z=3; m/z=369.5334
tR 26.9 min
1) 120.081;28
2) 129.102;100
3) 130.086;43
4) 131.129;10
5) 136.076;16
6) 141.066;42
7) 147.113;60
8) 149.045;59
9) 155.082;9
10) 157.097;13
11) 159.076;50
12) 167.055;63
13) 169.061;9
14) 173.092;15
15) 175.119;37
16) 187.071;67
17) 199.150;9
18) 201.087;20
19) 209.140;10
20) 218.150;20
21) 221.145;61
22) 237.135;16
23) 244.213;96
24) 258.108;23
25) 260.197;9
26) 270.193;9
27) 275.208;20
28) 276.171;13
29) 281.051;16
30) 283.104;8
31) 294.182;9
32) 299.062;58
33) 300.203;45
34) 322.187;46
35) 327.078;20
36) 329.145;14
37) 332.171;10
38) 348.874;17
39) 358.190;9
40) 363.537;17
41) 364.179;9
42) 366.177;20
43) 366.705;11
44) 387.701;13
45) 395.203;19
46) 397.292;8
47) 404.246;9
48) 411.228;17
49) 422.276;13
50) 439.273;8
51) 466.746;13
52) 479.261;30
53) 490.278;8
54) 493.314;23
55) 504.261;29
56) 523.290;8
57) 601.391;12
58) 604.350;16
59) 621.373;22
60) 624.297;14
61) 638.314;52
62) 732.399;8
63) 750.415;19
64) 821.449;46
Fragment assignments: 120.081 imm. F; 129.102 a2; 130.086 y1-17; 147.113 y1; 157.097 b2; 258.108 internal GEA; 275.208 y2; 329.145 internal AEQ; 366.705 y6-18^2; 411.228 y7^2; 422.276 y3; 466.746 y8-18^2; 493.314 y4; 504.261 y9^2; 604.350 y5-17; 621.373 y5; 732.399 y6-18; 750.415 y6; 821.449 y7
ID: VGEAEQAFKK
Estimated confidence: secure
Other contenders: none found
PTMs: none; Elemental formula: C49H79N13O16; Monoisotopic mass: 1105.5768 Da; Mass error: +1.4 ppm; Bond coverage: 9 of 9; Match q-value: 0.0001; Species: Entamoeba histolytica

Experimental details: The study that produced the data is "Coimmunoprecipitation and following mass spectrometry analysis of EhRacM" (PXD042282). Organism of origin: Entamoeba histolytica HM-1:IMSS. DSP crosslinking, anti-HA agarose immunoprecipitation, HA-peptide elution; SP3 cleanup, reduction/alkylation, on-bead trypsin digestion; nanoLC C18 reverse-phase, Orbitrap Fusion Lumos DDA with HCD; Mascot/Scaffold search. Conditions of this sample: strain: HM-1:IMSS; material: trophozoites; genotype: empty vector (pEhEx-HA mock); treatment: DSP crosslinking; medium: BIS medium; extract: anti-HA co-immunoprecipitation eluate. Digested with trypsin. Mass spectrometer used: Orbitrap Fusion Lumos.